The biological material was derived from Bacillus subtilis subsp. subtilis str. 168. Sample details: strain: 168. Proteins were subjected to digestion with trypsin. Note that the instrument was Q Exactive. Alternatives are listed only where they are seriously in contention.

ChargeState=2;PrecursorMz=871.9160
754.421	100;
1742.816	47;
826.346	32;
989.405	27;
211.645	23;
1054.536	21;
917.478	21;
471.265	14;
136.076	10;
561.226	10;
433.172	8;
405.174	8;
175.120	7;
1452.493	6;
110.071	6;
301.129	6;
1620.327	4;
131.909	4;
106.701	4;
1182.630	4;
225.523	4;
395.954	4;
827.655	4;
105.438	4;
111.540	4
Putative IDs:
#1 [Gln->pyro-Glu]-QASYQQHYPVSPAQR	99%
Formula: C77H111N23O24
Error: +0.1 ppm
Bond coverage: 7 of 14
Measured neutral mass: 1741.817 Da
Order taken from the database: Q1-Y4, P9-S11, P12-Q14
Fragment ions: 175.120 = y1 | 471.265 = y4 | 754.421 = y7 | 917.478 = y8 | 1054.536 = y9 | 433.172 = b4 | 561.226 = b5 | 826.346 = b7 | 989.405 = b8 | 405.174 = a4 | 1742.816 = prec | 301.129 = internal HY | 110.071 = imm(H) | 136.076 = imm(Y)